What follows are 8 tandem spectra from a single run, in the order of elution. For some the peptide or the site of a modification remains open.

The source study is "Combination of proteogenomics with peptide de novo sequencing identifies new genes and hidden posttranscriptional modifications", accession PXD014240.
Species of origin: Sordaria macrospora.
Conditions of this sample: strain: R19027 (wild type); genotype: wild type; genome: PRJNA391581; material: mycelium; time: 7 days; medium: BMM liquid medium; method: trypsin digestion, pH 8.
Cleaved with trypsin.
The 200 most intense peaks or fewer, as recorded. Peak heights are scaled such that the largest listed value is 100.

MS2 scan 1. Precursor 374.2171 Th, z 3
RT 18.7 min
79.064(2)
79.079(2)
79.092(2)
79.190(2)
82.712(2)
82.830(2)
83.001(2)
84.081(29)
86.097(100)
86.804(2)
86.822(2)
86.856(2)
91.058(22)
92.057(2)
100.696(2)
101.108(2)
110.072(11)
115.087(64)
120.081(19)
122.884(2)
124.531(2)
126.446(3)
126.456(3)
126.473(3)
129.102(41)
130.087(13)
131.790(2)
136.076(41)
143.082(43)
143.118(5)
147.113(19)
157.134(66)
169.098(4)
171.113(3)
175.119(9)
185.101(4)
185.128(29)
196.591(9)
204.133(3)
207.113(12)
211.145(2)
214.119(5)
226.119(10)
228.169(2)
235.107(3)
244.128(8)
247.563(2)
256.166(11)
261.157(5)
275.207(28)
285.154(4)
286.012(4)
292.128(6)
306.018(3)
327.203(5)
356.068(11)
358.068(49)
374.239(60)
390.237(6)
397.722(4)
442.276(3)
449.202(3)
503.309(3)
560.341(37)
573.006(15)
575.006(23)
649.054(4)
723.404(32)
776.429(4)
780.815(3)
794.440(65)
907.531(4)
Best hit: no confident match

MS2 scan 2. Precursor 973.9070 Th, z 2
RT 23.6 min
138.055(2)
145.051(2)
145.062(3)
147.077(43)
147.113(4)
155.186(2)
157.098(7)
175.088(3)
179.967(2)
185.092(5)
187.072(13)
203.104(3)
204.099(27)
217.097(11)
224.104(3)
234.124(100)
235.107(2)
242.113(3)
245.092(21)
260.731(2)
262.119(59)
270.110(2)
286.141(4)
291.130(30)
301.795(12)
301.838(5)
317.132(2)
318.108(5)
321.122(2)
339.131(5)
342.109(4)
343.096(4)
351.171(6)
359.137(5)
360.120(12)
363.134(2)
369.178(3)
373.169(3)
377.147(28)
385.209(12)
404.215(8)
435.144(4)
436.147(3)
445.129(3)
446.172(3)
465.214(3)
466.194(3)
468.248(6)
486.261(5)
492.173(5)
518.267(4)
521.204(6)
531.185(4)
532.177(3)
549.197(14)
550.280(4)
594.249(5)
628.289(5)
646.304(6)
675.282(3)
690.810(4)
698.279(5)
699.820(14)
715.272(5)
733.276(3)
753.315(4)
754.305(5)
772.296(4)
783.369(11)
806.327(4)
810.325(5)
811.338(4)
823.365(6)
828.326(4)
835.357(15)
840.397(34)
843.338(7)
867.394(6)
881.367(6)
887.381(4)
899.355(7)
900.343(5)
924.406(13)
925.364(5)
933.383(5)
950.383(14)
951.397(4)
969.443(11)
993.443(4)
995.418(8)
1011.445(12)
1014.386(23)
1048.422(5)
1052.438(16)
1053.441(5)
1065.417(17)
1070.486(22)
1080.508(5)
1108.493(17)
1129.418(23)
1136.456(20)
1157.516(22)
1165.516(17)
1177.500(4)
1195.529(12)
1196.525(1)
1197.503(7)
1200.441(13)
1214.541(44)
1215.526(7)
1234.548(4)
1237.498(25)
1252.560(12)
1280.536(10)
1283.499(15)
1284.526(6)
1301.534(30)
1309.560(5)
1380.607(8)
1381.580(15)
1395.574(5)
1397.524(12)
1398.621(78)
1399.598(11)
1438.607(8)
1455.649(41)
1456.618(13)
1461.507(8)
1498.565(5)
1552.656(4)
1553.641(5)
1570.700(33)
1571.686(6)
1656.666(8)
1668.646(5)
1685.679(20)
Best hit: unknown

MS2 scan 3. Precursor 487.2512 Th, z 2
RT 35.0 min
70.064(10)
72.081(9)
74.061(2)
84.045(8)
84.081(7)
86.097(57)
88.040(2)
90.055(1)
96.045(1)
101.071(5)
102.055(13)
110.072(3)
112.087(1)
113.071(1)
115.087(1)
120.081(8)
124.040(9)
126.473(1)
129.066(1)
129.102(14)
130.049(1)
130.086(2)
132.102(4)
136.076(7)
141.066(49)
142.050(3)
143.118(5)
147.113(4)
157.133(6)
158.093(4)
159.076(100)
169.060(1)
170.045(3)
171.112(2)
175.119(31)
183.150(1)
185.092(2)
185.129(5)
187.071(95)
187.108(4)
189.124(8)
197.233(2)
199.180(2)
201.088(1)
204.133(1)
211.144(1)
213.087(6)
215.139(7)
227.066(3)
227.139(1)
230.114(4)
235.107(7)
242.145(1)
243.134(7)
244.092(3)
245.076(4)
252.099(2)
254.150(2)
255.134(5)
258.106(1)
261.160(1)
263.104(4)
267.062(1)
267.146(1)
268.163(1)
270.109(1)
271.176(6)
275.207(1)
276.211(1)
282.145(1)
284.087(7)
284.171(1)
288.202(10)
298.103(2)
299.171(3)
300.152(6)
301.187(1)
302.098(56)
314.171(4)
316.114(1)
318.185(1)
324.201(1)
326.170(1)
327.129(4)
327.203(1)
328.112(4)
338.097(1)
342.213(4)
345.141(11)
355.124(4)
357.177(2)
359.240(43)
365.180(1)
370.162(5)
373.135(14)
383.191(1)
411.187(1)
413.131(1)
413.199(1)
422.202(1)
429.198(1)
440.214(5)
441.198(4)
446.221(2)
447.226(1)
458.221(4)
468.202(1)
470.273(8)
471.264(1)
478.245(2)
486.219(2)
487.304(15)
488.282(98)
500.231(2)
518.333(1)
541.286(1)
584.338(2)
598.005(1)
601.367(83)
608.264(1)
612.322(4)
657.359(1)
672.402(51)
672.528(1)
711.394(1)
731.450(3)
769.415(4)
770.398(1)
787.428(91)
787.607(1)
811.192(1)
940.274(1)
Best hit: no confident match

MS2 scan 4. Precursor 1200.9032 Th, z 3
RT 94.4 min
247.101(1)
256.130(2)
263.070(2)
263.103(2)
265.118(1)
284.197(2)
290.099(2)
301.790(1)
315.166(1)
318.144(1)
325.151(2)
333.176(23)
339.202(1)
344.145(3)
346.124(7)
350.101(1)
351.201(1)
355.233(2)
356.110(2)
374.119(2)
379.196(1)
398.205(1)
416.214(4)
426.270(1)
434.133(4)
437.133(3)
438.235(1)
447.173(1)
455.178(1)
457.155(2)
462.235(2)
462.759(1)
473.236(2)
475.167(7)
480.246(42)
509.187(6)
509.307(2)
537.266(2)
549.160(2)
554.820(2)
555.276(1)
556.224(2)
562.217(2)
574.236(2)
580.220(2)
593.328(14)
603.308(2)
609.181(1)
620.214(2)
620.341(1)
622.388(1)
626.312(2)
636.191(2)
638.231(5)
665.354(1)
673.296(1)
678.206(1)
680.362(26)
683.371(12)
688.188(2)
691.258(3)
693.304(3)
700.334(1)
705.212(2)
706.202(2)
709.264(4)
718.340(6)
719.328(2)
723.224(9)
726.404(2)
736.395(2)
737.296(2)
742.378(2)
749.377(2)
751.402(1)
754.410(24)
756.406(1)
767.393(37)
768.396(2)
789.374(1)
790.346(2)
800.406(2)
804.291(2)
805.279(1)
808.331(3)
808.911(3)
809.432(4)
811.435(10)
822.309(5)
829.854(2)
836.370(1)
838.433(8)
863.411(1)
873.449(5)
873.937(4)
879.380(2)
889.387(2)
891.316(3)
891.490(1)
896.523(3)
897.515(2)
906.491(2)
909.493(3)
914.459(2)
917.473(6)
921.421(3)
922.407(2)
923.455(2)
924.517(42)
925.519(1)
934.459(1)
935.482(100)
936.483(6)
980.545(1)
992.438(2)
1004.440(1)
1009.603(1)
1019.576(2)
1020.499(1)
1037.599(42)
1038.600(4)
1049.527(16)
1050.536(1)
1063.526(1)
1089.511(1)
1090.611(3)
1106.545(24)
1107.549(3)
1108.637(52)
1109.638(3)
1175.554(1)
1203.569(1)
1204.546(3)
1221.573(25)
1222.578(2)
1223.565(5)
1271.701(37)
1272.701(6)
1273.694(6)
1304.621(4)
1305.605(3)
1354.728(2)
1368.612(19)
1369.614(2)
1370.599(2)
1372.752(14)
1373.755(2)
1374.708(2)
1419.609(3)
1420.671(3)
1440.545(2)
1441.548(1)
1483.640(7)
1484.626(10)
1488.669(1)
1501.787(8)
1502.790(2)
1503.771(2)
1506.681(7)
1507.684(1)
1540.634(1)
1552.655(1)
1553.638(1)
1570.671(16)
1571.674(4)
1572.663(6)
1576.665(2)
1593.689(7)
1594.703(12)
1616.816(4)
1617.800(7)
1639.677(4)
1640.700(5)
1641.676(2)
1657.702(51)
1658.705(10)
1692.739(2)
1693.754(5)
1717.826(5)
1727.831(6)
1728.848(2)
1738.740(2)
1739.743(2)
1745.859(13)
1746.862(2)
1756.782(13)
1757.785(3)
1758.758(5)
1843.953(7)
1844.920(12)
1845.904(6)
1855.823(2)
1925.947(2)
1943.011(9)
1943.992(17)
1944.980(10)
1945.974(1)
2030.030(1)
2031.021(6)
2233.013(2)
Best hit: not identified
Several fragments fit a peptide of similar m/z: KASEGPLAGILAYTEDEVVSSDM(+15.99)NGNPASSIFDAK, charge 3, m/z 1200.57; its peaks: 333.176 [y3] | 416.214 [b4] | 473.236 [b5] | 480.246 [y4] | 593.328 [y5] | 680.362 [y6] | 683.371 [b7] | 754.410 [b8] | 767.393 [y7] | 811.435 [b9] | 838.433 [y8] | 924.517 [b10] | 935.482 [y9] | 1037.599 [b11] | 1049.527 [y10] | 1106.545 [y11] | 1108.637 [b12] | 1271.701 [b13] | 1372.752 [b14] | 1501.787 [b15] | 1616.816 [b16] | 1745.859 [b17] | 1844.920 [b18] | 1943.992 [b19] | 2031.021 [b20]

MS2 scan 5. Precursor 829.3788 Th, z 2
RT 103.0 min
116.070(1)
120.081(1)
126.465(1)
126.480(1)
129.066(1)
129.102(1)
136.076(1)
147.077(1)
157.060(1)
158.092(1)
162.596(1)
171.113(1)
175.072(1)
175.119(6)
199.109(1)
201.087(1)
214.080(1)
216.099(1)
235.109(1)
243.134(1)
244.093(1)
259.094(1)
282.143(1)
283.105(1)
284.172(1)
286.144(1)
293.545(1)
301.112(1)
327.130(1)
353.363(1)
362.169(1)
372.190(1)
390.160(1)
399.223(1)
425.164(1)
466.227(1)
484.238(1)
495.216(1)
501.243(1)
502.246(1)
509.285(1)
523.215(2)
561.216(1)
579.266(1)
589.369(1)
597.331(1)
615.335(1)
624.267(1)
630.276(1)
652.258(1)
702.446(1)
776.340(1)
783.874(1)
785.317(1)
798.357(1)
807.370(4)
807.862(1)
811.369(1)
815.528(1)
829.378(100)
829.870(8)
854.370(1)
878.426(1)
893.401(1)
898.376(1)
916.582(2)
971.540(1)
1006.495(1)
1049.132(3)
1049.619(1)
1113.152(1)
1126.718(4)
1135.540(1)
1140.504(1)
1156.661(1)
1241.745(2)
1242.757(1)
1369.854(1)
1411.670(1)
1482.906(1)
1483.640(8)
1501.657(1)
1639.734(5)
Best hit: unassigned

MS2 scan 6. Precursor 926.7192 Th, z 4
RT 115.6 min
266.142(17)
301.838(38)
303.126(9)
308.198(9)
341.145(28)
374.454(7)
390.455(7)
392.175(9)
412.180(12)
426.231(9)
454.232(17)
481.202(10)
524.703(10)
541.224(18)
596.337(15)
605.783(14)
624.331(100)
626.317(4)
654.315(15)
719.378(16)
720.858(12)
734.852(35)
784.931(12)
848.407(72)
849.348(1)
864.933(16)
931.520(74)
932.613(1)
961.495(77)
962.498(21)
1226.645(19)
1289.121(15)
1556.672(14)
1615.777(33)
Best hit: no peptide assigned

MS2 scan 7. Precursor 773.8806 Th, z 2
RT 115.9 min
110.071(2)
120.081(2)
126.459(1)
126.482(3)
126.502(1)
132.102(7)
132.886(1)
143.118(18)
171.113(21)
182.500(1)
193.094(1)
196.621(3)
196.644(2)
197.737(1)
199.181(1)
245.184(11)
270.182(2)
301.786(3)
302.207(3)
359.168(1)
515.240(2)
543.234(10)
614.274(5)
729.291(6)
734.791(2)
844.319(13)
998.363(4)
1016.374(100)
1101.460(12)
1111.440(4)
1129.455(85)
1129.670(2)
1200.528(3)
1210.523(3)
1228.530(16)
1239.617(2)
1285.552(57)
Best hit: no peptide assigned

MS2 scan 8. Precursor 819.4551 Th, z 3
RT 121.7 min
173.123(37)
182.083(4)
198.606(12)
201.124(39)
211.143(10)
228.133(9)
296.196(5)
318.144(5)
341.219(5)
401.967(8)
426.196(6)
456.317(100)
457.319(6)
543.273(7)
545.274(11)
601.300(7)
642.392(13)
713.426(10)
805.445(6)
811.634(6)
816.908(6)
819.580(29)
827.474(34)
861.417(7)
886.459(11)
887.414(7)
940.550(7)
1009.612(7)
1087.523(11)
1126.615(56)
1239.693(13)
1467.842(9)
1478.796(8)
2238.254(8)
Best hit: no peptide assigned